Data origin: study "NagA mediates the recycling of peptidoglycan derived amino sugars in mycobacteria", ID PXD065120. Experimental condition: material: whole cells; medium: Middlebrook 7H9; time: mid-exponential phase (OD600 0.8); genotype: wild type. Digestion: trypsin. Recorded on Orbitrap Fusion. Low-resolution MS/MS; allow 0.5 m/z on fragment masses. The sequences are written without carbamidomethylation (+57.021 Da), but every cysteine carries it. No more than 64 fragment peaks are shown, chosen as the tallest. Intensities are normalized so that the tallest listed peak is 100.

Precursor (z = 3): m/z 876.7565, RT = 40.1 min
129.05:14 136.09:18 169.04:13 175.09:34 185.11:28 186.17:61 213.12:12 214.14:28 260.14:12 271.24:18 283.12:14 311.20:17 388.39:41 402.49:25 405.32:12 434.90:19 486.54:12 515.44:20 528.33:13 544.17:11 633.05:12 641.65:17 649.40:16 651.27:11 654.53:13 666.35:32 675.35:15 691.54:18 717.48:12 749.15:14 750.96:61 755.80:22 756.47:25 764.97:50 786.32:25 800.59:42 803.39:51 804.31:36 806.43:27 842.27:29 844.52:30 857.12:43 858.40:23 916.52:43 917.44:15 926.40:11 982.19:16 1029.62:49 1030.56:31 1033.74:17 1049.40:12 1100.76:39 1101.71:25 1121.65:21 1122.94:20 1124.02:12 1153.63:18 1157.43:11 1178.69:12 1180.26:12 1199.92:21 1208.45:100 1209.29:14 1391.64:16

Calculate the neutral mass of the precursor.
2627.248 Da, the result of (m/z minus 1.00728) times 3.

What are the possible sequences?
NVGLYGERDNEGSHALIHYDNVR 0.99

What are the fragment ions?
136.09 → immonium Y
175.09 → y1
186.17 → a2
214.14 → b2
271.24 → b3
388.39 → y3
402.49 → y6++
515.44 → y8++
666.35 → y5
691.54 → y12++
749.15 → y19+++
755.80 → y13++ or b14-H2O++
764.97 → b14++
800.59 → b15++
803.39 → y6
857.12 → b16++
916.52 → y7
917.44 → y7 isotope
982.19 → b18++
1029.62 → y8
1030.56 → y8 isotope
1100.76 → y9
1101.71 → y9 isotope
1122.94 → y19++
1208.45 → y21++
1391.64 → b13

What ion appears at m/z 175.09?
At m/z 175.09: y1, corresponding to the last residue (R), charge 1+.

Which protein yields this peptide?
Acyl-CoA dehydrogenase (MSMEG_4826, A0R1P4), residues 211 to 233.